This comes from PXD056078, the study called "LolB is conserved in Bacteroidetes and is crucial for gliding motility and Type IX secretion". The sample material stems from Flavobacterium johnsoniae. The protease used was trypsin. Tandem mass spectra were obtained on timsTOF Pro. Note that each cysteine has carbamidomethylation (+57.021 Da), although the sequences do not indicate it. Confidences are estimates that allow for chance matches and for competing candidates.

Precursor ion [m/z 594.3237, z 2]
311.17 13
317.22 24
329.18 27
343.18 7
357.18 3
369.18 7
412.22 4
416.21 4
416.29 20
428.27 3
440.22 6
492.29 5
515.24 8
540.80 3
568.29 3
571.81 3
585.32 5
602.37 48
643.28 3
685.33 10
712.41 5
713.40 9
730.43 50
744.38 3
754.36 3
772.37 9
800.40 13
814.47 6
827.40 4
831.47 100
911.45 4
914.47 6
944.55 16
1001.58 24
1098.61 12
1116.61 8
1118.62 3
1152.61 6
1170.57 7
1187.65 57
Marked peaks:
mz,ion
317.22,y3 +GIK
416.29,y4 +V
602.37,y5 +W
730.43,y6 +Q
831.47,y7 +T
944.55,y8 +L
1001.58,y9 +G
1116.61,y10 +N(deam)
357.18,b4
772.37,b7 +TQW
713.40,y6-17
492.29,y9-18^2+
1098.61,y10-18
440.22,b5-18
754.36,b7-18
329.18,a4
585.32,precursor-18^2+
1187.65,precursor
343.18,internal WVG
Proposed sequence: AN(deam)GLTQWVGIK, very strong
PTMs: deamidation on N2
Molecular formula: C54H86N14O16
Monoisotopic mass: 1186.6346 Da
Intensity explained: 78%
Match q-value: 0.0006
Measured neutral mass: 1186.633 Da
Stretches of unproven order: G9-K11